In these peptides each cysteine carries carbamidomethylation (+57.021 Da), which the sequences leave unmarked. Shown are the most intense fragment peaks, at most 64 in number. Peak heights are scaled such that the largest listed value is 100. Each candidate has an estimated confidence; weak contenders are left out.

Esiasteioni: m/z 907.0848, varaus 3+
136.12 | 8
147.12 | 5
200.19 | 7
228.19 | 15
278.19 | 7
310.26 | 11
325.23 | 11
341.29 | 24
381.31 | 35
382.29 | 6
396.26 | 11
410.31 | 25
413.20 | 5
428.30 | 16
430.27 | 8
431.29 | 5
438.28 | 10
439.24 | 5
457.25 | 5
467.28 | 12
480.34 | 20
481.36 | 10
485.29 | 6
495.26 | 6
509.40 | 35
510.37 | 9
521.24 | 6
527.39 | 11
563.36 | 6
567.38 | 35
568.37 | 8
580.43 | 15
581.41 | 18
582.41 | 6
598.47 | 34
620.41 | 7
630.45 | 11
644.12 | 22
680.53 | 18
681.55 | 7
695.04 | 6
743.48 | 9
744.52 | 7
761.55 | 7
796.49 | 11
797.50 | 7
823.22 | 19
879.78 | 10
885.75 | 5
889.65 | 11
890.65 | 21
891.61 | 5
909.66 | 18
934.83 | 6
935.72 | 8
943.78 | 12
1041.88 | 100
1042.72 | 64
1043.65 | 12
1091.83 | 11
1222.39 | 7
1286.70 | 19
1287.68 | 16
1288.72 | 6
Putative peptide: YNCTVPVQLGGEDPSEGSRPGGGSGGGK [probable]
Modified residues: only the fixed ones
Molecular formula: C111H175N35O43S
Matched intensity: 26%
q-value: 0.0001
Protein match: SAG-related sequence SRS29C (SRS29C, A0A125YHM6)
Taxon: Toxoplasma gondii
Measured neutral mass: 2718.233 Da
Order not shown by the fragments: Y1-N2, T4-V5, P6-V7, G10-D13, P14-G27
Labelled peaks: 1041.88: y23 2+, 644.12: y15 2+, 823.22: y19 2+, 1286.70: y15, 1287.68: y15 M+1, 943.78: y21 2+, 438.28: b3, 879.78: y20 2+, 136.12: immonium Y, 278.19: b2, 761.55: y25 3+, 521.24: b4-H2O, 147.12: y1

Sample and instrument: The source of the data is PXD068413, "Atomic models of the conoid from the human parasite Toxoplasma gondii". This one is from Toxoplasma gondii. The protein sample was treated with trypsin for digestion. Spectra were acquired on Orbitrap Eclipse. Fragment m/z values are accurate only to about 0.5.